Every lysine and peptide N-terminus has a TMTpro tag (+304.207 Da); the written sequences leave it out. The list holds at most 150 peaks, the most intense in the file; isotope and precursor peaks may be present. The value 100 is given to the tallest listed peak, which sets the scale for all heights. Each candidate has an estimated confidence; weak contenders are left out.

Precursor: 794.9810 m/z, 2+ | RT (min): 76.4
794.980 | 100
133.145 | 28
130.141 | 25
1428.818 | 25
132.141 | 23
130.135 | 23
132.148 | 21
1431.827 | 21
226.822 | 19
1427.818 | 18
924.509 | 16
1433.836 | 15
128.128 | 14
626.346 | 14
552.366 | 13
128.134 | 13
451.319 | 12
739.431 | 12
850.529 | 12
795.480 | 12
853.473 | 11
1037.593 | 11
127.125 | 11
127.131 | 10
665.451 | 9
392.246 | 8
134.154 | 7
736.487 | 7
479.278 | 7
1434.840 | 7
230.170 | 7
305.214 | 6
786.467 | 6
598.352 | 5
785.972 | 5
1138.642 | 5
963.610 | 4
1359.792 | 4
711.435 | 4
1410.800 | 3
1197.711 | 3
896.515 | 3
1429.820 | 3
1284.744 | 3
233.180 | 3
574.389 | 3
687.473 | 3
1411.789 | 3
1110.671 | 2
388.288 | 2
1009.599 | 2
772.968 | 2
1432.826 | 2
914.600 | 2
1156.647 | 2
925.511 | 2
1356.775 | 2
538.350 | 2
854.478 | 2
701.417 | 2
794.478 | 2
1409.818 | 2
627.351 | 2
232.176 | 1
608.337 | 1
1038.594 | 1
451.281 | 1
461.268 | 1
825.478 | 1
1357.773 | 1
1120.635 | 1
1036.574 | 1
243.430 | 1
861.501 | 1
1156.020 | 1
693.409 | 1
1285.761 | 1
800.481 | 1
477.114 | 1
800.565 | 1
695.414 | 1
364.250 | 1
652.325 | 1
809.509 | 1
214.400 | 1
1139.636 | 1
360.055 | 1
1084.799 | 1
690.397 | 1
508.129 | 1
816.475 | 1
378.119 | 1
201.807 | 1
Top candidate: SSFINALTK
Probability correct: 99%
Modified residues: only the fixed ones; Theoretical neutral mass: 1587.9481 Da; Error: -0.4 ppm; Share of listed intensity explained: 73%; Protein match: Probable GTP-binding protein EngB (engB, Q6MPP2); Protein positions: 45-53; Organism: Bdellovibrio bacteriovorus; Precursor neutral mass: 1587.947 Da; Residues whose order the peaks leave open: none
Assigned peaks: y1 (451.319); y2 (552.366); y3 (665.451); y4 (736.487); y5 (850.529); y6 (963.610); y8 (1197.711); b1 (392.246); b2 (479.278); b3 (626.346); b4 (739.431); b5 (853.473); b6 (924.509); b7 (1037.593); b8 (1138.642); b2-H2O (461.268); b3-H2O (608.337); b8-H2O (1120.635); a1 (364.250); a2 (451.281); a3 (598.352); a4 (711.435); a5 (825.478); a6 (896.515); a7 (1009.599); parent-H2O(2+) (785.972); parent-NH3(2+) (786.467); parent(2+) (794.980); cleaved tag (305.214); reporter ion (127.125); reporter ion (127.131); reporter ion (128.128); reporter ion (128.134); reporter ion (130.135); reporter ion (130.141); reporter ion (132.141); reporter ion (132.148); reporter ion (133.145); reporter ion (134.154); b3 iso1 (627.351); parent(2+) iso1 (795.480); b5 iso1 (854.478); b6 iso1 (925.511); b7 iso1 (1038.594); b8 iso1 (1139.636)

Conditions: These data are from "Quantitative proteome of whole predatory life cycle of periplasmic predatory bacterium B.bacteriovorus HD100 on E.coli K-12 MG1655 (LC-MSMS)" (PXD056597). The sample comes from Bdellovibrio bacteriovorus HD100. Experimental condition: strain: HD100 and K-12 MG1655; material: cell pellet; genotype: wild type; medium: Ca/HEPES buffer. Proteins were subjected to digestion with trypsin. Acquisition instrument: Orbitrap Fusion Lumos.